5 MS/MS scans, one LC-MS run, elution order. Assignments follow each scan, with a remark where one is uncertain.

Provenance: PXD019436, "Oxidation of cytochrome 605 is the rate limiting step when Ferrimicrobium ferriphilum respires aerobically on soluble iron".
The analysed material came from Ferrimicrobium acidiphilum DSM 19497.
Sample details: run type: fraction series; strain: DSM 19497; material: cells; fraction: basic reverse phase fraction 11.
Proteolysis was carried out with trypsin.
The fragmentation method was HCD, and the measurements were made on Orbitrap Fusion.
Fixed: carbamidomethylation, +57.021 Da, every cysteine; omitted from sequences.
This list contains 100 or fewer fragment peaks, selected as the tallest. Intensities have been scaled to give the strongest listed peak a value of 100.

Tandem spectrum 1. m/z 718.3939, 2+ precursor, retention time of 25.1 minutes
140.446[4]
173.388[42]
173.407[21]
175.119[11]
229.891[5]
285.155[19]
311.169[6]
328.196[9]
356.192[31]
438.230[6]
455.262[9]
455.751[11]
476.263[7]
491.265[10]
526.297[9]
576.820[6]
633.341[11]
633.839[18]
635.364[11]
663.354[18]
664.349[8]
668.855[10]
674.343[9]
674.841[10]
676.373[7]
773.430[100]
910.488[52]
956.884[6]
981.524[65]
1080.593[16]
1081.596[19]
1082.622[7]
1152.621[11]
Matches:
- VANAVAHPSIVW[Oxidation]R (fair)
Fragment annotation:
y1	175.119
b3	285.155
a4	328.196
b4	356.192
b5-17	438.230
b5	455.262
y7^2+	455.751
y3	476.263
y8^2+	491.265
b6	526.297
y11^2+	633.341
a7	635.364
b7	663.354
y12^2+	668.855
y5	676.373
y6	773.430
y7	910.488
y8	981.524
y9	1080.593
y9 M+1	1081.596

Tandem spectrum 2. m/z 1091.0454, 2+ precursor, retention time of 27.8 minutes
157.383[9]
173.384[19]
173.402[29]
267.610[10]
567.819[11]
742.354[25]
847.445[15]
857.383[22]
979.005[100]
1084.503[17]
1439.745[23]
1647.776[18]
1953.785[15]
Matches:
- SHPIVQGQHININ[Deamidated]SFTMTR (good)
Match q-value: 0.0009; Protein's organism: Ferrimicrobium acidiphilum
Fragment annotation:
y6	742.354
b8	847.445
y7	857.383
y17^2+	979.005
y9	1084.503
b13	1439.745
y14	1647.776

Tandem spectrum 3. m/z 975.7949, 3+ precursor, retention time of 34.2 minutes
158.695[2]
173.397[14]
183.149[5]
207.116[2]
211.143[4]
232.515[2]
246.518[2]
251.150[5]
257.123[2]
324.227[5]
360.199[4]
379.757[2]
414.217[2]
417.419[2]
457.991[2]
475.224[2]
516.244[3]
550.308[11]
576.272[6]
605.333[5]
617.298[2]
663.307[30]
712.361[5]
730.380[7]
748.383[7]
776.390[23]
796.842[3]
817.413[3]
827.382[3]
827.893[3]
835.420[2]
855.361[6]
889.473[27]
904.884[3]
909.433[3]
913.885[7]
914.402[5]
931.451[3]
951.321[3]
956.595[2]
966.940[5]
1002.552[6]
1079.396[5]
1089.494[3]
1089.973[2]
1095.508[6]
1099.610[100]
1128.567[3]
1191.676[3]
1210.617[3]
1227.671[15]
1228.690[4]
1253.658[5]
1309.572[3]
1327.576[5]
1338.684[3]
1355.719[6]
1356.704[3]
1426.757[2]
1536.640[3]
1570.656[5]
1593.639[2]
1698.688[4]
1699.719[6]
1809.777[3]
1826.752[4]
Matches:
- FSPTTTLSNCAM[Oxidation]N[Deamidated]GAQQPILLSTDQGR (good)
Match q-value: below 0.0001; Protein's organism: Ferrimicrobium acidiphilum
Fragment annotation:
internal PI-28	183.149
a2	207.116
internal PI	211.143
internal QQ	257.123
internal PIL	324.227
y3	360.199
y4	475.224
b5-18	516.244
y10^2+	550.308
y5	576.272
y11-18^2+	605.333
b6-18	617.298
y6	663.307
b7-18	730.380
b7	748.383
y7	776.390
b8-18	817.413
b8	835.420
y8	889.473
b9-18	931.451
y9	1002.552
y20^2+	1089.494
y10	1099.610
y11	1227.671
b12-18	1309.572
b12	1327.576
y12-17	1338.684
y12	1355.719
y13	1426.757
b15	1570.656
b16	1698.688
b17	1826.752

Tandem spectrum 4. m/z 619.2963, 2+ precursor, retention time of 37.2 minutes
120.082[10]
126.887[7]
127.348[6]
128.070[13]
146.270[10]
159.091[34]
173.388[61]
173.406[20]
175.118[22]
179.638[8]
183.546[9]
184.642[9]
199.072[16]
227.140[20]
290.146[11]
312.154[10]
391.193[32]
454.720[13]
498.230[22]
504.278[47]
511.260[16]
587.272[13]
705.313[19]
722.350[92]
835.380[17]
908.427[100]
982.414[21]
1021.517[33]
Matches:
- ESLWW[Dioxidation]LTDR (good)
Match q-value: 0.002; Protein's organism: Ferrimicrobium acidiphilum
Fragment annotation:
W immonium	159.091
y1	175.118
b2-18	199.072
y2	290.146
b3-18	312.154
y3	391.193
y6^2+	454.720
b4-18	498.230
y4	504.278
y7^2+	511.260
y5-17	705.313
y5	722.350
y6	908.427
y7	1021.517

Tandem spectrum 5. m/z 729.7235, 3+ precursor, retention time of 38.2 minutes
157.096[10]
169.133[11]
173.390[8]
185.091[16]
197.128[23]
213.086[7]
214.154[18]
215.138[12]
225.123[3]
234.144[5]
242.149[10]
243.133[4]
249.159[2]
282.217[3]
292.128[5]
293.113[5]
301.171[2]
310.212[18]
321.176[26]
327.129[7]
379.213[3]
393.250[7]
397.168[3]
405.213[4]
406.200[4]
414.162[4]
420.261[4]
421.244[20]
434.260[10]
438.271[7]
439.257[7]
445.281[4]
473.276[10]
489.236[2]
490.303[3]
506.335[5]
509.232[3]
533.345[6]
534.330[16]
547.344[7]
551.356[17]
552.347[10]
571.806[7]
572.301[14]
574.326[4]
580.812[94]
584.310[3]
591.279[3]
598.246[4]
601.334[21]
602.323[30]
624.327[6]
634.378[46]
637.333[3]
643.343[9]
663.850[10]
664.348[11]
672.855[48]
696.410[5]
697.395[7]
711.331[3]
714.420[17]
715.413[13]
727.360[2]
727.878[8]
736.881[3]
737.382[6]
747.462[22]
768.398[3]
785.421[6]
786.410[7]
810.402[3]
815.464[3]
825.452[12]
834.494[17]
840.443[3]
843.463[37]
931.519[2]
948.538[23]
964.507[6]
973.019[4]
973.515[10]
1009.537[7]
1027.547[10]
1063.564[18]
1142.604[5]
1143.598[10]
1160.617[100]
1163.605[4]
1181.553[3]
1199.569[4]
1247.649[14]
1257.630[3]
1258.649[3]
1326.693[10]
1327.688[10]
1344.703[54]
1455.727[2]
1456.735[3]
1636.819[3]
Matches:
- QLPVIYQ[Deamidated]PSPDNSISLISSK (firm)
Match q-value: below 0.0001; Protein's organism: Ferrimicrobium acidiphilum
Fragment annotation:
internal PS-28	157.096
internal PV-28	169.133
internal PS	185.091
internal PV	197.128
internal PD	213.086
a2	214.154
b2-17	225.123
y2	234.144
b2	242.149
internal YQ[Deamidated]	293.113
internal LPV	310.212
y3	321.176
internal PDN	327.129
internal IYQ[Deamidated]	406.200
internal SPDN	414.162
b4-18	420.261
b4-17	421.244
y4	434.260
b4	438.271
internal PVIY	473.276
b5-18	533.345
b5-17	534.330
y5	547.344
b5	551.356
y11-18^2+	571.806
y11-17^2+	572.301
y11^2+	580.812
internal PSPDNS	598.246
internal PVIYQ[Deamidated]	602.323
y12^2+	624.327
y6	634.378
y13-18^2+	663.850
y13-18^2+ M+1	664.348
y13^2+	672.855
b6-18	696.410
b6-17	697.395
b6	714.420
y14^2+	737.382
y7	747.462
y15-17^2+	810.402
a7	815.464
b7-18	825.452
y8	834.494
b7	843.463
y9-17	931.519
y9	948.538
y18-18^2+	964.507
y18^2+	973.515
b9-18	1009.537
b9	1027.547
y10	1063.564
y11-18	1142.604
y11-17	1143.598
y11	1160.617
y12	1247.649
y13-18	1326.693
y13-18 M+1	1327.688
y13	1344.703
y14-18	1455.727
y14-18 M+1	1456.735
y15	1636.819